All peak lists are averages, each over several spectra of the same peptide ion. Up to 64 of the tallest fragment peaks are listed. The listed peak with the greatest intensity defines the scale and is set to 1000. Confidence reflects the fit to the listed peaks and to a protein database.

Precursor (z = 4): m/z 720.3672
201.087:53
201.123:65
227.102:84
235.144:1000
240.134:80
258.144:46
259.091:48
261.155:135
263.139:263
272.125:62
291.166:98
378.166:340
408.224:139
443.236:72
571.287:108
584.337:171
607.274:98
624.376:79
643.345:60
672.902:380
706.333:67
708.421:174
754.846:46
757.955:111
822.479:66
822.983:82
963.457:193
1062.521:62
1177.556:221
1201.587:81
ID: QLAEDN(+0.98)FGETEEVAPPTLRPVPPVSGK
Match probability: 90%
PTMs: deamidation on N6
Bond coverage: 7 of 26
Residues the ladder does not order: Q1-E11, P16-V21, P22-V24, S25-K27
Peak identities:
201.087:53 internal AE
201.123:65 unknown
227.102:84 unknown
235.144:1000 y5-H2O²⁺
240.134:80 unknown
258.144:46 unknown
259.091:48 internal EE
261.155:135 unknown
263.139:263 unknown
272.125:62 unknown
291.166:98 y3
378.166:340 unknown
408.224:139 unknown
443.236:72 unknown
571.287:108 unknown
584.337:171 y6
607.274:98 unknown
624.376:79 y12²⁺
643.345:60 unknown
672.902:380 y13²⁺
706.333:67 unknown
708.421:174 y14²⁺
754.846:46 unknown
757.955:111 y15²⁺
822.479:66 y16²⁺
822.983:82 y16²⁺+i
963.457:193 unknown
1062.521:62 unknown
1177.556:221 unknown
1201.587:81 unknown

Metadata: The sample was obtained from Escherichia coli. Ion dissociation was performed by HCD.